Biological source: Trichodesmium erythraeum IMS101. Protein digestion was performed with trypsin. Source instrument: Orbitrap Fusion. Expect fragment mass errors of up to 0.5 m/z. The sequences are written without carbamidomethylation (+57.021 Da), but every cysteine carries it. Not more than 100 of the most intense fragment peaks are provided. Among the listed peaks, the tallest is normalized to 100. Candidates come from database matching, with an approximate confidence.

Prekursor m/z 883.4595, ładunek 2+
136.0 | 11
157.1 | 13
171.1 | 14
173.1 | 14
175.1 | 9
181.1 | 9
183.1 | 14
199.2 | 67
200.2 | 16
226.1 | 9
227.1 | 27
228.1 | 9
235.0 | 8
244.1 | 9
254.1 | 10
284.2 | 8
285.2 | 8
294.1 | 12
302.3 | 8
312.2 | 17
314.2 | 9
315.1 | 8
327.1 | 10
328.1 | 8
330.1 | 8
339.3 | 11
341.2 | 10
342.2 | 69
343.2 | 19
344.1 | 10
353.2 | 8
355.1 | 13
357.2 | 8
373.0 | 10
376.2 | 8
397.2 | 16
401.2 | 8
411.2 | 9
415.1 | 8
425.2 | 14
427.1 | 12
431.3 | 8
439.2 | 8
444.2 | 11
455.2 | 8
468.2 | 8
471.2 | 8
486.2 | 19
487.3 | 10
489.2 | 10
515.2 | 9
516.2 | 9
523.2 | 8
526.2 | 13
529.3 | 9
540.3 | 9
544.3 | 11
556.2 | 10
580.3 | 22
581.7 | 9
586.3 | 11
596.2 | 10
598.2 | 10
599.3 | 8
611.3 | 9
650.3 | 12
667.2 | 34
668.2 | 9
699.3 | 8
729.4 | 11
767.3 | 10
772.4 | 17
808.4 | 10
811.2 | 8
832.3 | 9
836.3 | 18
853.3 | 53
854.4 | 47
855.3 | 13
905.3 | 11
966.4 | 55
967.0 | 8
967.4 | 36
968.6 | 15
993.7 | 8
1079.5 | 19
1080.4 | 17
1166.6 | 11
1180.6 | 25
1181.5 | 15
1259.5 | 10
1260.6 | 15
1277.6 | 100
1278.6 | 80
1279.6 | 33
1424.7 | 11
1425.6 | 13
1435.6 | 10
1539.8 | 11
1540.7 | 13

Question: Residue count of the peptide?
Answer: 16 residues.

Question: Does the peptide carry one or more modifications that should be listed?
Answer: No, none.

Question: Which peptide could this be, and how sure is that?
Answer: LIDFPTILWSGSSSSR (0.99)

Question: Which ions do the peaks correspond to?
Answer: 1277.6 -> y12, 1278.6 -> y12+i, 342.2 -> b3, 199.2 -> a2, 966.4 -> y9, 853.3 -> y8, 667.2 -> y7, 227.1 -> b2, 1180.6 -> y11, 580.3 -> y6, 1079.5 -> y10, 836.3 -> y8-NH3, 772.4 -> a7, 1181.5 -> y11+i, 1260.6 -> y12-NH3, 157.1 -> y1-H2O, 1540.7 -> y14+i, 427.1 -> y8²⁺, 586.3 -> b5, 1424.7 -> y13, 1539.8 -> y14, 489.2 -> b4, 244.1 -> y2-H2O, 668.2 -> y7+i, 314.2 -> a3, 540.3 -> y10²⁺, 175.1 -> y1, 523.2 -> y5, 471.2 -> b4-H2O

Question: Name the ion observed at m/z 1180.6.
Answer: m/z 1180.6: y11, the last 11 residues (TILWSGSSSSR), charge 1+.

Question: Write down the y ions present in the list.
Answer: y1, y5, y6, y7, y8, y9, y10, y11, y12, y13 and y14.

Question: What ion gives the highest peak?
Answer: The peak at m/z 1277.6 comes from y12, that is, the last 12 residues (PTILWSGSSSSR), charge 1+.

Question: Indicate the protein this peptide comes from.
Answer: Xaa-Pro aminopeptidase (Tery_3411, Q10Z13), residues 24 to 39.